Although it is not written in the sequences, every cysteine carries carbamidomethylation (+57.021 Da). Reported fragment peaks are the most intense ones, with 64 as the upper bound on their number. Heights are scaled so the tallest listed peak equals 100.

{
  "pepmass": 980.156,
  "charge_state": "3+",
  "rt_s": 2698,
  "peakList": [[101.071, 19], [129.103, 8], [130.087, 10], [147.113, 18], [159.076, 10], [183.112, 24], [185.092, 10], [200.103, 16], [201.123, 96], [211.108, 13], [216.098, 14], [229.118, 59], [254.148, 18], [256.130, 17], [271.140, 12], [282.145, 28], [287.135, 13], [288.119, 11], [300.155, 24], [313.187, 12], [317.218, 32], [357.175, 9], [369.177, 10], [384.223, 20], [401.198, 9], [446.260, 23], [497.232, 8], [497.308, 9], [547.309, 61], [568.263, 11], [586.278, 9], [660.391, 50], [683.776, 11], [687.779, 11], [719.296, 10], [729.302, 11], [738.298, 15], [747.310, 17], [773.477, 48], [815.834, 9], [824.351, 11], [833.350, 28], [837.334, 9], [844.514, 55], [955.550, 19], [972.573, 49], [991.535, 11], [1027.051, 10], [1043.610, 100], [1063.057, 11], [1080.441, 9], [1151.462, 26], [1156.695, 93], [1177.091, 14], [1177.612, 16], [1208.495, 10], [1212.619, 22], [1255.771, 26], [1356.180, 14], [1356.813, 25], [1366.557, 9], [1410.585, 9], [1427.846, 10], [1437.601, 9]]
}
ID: EVASQANDAAGDGTTTATVLAQAIITEGLK with a sodium ion in place of a proton (+21.982 Da) (unlocalised) (90%)
Source protein: Chaperonin GroEL (groL, A0ABD4KMS5)
Residues: 76-105
Taxon: Vibrio anguillarum
Assignments:
1043.61	y10
201.12	a2
1156.70	y11
547.31	y5
229.12	b2
844.51	y8
660.39	y6
972.57	y9
773.48	y7
317.22	y3
282.15	b3-H2O
1151.46	b12
1255.77	y12
1356.81	y13
300.16	b3
446.26	y4
1212.62	y25^2
384.22	LAQA internal
101.07	imm Q
955.55	y9-NH3
147.11	y1
200.10	QA internal
216.10	SQ internal
1177.09	y24^2
211.11	b2-H2O
287.14	ASQ internal
313.19	LAQ internal
271.14	AQA internal
991.54	y20^2
288.12	TEG internal
369.18	b4-H2O
1027.05	y21^2
159.08	AS internal
1427.85	y14
1208.50	b13
130.09	y1-NH3
586.28	b6
1410.59	b15
497.23	b5-H2O
129.10	y1-H2O

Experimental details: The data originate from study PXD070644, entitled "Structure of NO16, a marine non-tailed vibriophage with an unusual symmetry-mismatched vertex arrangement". The study's record names Vibrio anguillarum and Elsinorevirus NO16. Recorded for this sample: material: SDS-PAGE gel band (60 kDa) of purified phage preparation; extract: in-gel trypsin digestion. Protease used: trypsin. The instrument in this experiment was Orbitrap Exploris 240; ions were fragmented by HCD.